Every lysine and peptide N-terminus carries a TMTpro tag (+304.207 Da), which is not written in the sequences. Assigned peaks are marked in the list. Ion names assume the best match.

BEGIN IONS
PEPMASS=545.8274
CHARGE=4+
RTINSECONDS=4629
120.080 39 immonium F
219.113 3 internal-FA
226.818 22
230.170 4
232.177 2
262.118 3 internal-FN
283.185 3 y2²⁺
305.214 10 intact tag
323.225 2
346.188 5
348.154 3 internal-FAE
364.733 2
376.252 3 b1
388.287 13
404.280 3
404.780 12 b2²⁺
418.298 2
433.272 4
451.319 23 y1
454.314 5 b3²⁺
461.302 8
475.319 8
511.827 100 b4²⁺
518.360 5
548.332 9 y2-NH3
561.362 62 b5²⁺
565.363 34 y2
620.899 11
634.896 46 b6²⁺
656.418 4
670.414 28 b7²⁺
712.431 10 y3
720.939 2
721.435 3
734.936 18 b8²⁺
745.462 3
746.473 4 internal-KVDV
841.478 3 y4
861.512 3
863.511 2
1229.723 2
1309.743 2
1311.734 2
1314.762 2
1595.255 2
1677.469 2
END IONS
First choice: AKVDVFAEFNK (99%)
Elemental formula: C83[13C]21H165N17[15N]6O26 | Cleavages seen: 10 of 10 | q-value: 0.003 | Protein's organism: Bdellovibrio bacteriovorus | Observed mass: 2179.280 Da | Termini: one end was not made by the enzyme

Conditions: The proteins were cleaved with trypsin. Spectra were acquired on Orbitrap Fusion Lumos.